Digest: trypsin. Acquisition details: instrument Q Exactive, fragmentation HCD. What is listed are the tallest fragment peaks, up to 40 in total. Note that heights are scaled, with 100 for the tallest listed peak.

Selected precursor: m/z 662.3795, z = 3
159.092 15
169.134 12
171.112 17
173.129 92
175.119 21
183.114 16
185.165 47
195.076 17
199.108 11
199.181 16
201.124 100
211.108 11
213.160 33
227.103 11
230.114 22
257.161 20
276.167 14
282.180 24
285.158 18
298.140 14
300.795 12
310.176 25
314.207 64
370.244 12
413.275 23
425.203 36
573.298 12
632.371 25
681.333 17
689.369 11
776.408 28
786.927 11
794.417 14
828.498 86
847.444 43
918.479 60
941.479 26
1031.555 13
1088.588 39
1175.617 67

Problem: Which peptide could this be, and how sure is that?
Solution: TVIVLGGGISGLAASYHLTR (confidence 99%)

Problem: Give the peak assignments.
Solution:
mz,ion
171.112,int. LG
173.129,a2+
175.119,y1+
183.114,b2-H2O+
185.165,int. VI-CO
201.124,b2+
213.160,int. VI
230.114,int. AAS
276.167,y2+
285.158,int. LGGG
314.207,b3+
413.275,b4+
689.369,y5+
776.408,y6+
786.927,y16++
847.444,y7+
918.479,y8+
1031.555,y9+
1088.588,y10+
1175.617,y11+

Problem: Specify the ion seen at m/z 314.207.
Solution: The m/z 314.207 peak is b3+, meaning the first 3 residues (TVI), charge 1+.

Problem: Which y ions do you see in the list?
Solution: y1, y2, y5, y6, y7, y8, y9, y10, y11 and y16.

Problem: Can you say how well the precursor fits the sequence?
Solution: +3.1 ppm, based on a calculated m/z of 662.3775.

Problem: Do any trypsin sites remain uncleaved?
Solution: The peptide contains none.